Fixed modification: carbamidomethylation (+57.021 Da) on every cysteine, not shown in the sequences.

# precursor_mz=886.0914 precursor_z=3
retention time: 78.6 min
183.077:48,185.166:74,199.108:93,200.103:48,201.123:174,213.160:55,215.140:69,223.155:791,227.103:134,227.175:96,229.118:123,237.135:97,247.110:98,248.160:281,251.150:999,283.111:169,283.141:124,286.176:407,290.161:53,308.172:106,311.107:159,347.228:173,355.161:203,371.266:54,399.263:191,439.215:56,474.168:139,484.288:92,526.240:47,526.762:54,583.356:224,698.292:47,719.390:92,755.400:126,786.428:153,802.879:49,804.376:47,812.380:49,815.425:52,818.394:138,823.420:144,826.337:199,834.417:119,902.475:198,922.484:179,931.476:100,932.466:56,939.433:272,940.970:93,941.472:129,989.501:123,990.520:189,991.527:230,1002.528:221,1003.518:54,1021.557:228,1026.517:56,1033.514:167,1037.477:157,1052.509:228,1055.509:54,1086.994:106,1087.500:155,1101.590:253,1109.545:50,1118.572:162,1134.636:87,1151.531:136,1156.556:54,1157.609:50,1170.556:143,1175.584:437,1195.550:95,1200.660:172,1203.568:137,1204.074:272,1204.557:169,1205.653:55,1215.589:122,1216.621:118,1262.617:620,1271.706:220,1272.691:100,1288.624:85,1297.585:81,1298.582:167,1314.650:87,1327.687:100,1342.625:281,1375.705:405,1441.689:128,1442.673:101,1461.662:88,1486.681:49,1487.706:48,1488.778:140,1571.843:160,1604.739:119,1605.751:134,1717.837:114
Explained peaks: {"248.16": "y2", "347.23": "y3", "484.29": "y4", "583.36": "y5", "755.40": "y7", "902.48": "y8", "1033.51": "y9", "1170.56": "y10", "1342.63": "y12", "1441.69": "y13", "1604.74": "y14", "802.88": "y14 2+", "1717.84": "y15", "1109.55": "y20 2+", "1203.57": "y22 2+", "251.15": "b2", "308.17": "b3", "439.22": "b4", "526.24": "b5", "698.29": "b7", "939.43": "b9", "1052.51": "b10", "526.76": "b10 2+", "1215.59": "b11", "1314.65": "b12", "1486.68": "b14", "812.38": "b15 2+", "1086.99": "b20 2+", "290.16": "b3-H2O", "1605.75": "b15-H2O", "223.16": "a2", "1087.50": "b20 2+ M+1", "1204.07": "y22 2+ M+1"}
Ranked matches:
* HLGMSGDQILYVGDHMFGDVHVTK (confidence 99%)
Molecular formula: C117H178N32O35S2 | Theoretical neutral mass: 2655.2574 Da | Matched intensity: 38% | Cleavages seen: 17 of 23 | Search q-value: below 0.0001 | From protein: HAD superfamily (Subfamily IG) hydrolase, 5'-nucleotidase (MXAN_7091, Q1CWL9) | Protein positions: 299-322 | Protein's organism: Myxococcus xanthus | Precursor neutral mass: 2655.252 Da

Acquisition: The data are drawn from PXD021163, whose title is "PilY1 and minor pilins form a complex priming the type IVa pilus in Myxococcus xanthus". Derived from Myxococcus xanthus DK 1622. Recorded for this sample: strain: DK1622 derivative. The protease used was trypsin. Instrument: Q Exactive.